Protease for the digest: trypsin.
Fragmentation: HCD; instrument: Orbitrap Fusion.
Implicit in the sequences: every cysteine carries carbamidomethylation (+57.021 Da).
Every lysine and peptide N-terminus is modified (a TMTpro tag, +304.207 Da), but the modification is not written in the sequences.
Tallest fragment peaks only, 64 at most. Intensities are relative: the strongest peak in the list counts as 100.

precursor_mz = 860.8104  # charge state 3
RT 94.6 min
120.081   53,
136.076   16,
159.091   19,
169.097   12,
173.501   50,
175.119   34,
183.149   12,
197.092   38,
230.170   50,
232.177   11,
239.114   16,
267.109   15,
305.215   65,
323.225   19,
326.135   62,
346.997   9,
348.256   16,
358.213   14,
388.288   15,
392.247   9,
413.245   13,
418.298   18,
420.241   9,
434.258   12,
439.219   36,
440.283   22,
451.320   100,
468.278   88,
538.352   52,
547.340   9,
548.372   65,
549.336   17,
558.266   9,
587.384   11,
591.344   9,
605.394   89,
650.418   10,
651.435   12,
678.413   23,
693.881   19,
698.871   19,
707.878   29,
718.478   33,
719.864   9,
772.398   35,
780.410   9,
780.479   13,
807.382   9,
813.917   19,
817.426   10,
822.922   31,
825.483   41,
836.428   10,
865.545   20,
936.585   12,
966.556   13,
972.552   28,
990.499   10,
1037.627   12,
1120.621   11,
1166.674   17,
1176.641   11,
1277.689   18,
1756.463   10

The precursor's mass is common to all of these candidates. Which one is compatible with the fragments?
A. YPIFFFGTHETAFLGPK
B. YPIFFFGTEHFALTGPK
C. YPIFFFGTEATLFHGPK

Selected: A, YPIFFFGTHETAFLGPK. How many b and y ions match? 17 for A, 11 for B and 9 for C.

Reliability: almost certain, 99%
Fragment annotation:
F immonium 120.081
Y immonium 136.076
int TH 239.114
int HE 267.109
whole tag 305.215
int PIF 358.213
a1 440.283
y1 451.320
b1 468.278
y2 548.372
y3-H2O 587.384
y3 605.394
a3 650.418
b3 678.413
b9-H2O 2+ 698.871
b9 2+ 707.878
y4 718.478
b10 2+ 772.398
b11-H2O 2+ 813.917
b11 2+ 822.922
b4 825.483
y5 865.545
y6 936.585
b5 972.552
y7 1037.627
y8 1166.674
b7 1176.641
b8 1277.689